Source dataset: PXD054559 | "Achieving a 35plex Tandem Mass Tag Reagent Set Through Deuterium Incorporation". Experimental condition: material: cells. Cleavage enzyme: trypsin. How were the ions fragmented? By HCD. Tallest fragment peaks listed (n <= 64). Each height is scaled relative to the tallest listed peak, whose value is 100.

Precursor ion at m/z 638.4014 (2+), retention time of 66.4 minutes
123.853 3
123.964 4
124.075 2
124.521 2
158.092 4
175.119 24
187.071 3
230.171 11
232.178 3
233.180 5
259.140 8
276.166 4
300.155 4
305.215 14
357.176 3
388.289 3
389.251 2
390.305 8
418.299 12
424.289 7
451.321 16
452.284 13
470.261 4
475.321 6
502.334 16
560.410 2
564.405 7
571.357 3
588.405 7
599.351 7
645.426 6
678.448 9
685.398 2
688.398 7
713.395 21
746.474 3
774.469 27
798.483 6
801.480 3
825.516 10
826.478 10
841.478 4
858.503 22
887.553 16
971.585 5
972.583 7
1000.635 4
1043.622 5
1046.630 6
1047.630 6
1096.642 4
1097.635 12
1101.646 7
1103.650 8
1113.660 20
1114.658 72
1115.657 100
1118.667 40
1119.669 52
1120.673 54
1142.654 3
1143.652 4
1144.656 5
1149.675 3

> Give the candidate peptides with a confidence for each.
{"[+304.2071]-IGIGELITR": "almost certain, 99%"}

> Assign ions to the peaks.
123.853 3 ?
123.964 4 ?
124.075 2 ?
124.521 2 ?
158.092 4 y1-NH3
175.119 24 y1
187.071 3 ?
230.171 11 ?
232.178 3 ?
233.180 5 ?
259.140 8 y2-NH3
276.166 4 y2
300.155 4 internal IGE
305.215 14 cleaved tag
357.176 3 internal GIGE
388.289 3 ?
389.251 2 y3
390.305 8 a1
418.299 12 b1
424.289 7 ?
451.321 16 ?
452.284 13 ?
470.261 4 ?
475.321 6 b2
502.334 16 y4
560.410 2 a3
564.405 7 ?
571.357 3 ?
588.405 7 b3
599.351 7 ?
645.426 6 b4
678.448 9 ?
685.398 2 ?
688.398 7 y6
713.395 21 ?
746.474 3 a5
774.469 27 b5
798.483 6 ?
801.480 3 y7
825.516 10 ?
826.478 10 ?
841.478 4 y8-NH3
858.503 22 y8
887.553 16 b6
971.585 5 ?
972.583 7 ?
1000.635 4 b7
1043.622 5 ?
1046.630 6 ?
1047.630 6 ?
1096.642 4 ?
1097.635 12 ?
1101.646 7 ?
1103.650 8 ?
1113.660 20 ?
1114.658 72 ?
1115.657 100 ?
1118.667 40 ?
1119.669 52 ?
1120.673 54 ?
1142.654 3 ?
1143.652 4 ?
1144.656 5 ?
1149.675 3 ?

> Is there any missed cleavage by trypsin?
Missed cleavages: none.

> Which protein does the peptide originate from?
Clustered mitochondria protein homolog (CLUH, O75153), residues 811 to 819.